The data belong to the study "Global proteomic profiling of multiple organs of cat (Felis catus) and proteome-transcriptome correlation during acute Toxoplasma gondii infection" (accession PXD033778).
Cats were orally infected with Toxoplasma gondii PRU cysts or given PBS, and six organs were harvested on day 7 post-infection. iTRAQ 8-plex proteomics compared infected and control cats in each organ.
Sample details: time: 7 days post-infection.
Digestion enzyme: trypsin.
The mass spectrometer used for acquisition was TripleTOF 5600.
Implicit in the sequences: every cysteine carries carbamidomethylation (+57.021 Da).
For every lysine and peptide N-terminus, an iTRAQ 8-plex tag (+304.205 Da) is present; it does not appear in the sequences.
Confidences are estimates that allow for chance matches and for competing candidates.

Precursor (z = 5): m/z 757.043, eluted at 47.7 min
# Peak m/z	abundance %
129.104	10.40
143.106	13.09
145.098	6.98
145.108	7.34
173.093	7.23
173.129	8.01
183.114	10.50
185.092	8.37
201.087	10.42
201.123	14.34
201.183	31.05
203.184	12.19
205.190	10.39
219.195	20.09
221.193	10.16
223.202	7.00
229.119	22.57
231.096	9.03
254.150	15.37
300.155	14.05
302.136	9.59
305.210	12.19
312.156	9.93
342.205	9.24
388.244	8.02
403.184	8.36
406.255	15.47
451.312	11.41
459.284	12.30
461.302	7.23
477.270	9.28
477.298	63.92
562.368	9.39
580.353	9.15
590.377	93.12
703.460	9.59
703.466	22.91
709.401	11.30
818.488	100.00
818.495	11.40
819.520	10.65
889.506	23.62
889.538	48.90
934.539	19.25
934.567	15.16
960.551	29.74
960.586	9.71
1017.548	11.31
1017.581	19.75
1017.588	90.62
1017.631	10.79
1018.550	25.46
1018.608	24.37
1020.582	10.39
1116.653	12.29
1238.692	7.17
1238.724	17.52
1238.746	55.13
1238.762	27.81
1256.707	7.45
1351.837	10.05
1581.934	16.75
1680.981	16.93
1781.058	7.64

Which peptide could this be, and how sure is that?
TALLDAAGVASLLTTAEVVVTEIPKEEK
Probability correct: 0.99

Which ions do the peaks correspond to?
145.098 (TA-28 internal), 173.093 (TA internal), 173.129 (SL-28 internal), 201.087 (AE internal), 201.123 (SL internal), 229.119 (LD internal), 231.096 (TE internal), 300.155 (LDA internal), 302.136 (TAE internal), 305.210 (intact tag), 403.184 (TTAE internal), 406.255 (b1), 451.312 (y1), 459.284 (b2-18), 477.298 (b2), 580.353 (y2), 590.377 (b3), 703.466 (b4), 709.401 (y3), 818.495 (b5), 889.538 (b6), 960.551 (b7), 1017.588 (b8), 1116.653 (b9), 1238.762 (y5), 1256.707 (b11-18), 1351.837 (y6), 1581.934 (y8), 1680.981 (y9)

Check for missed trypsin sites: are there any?
Missed after K25; count 1.

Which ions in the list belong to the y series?
y1, y2, y3, y5, y6, y8 and y9.

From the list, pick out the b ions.
b1, b2, b3, b4, b5, b6, b7, b8 and b9.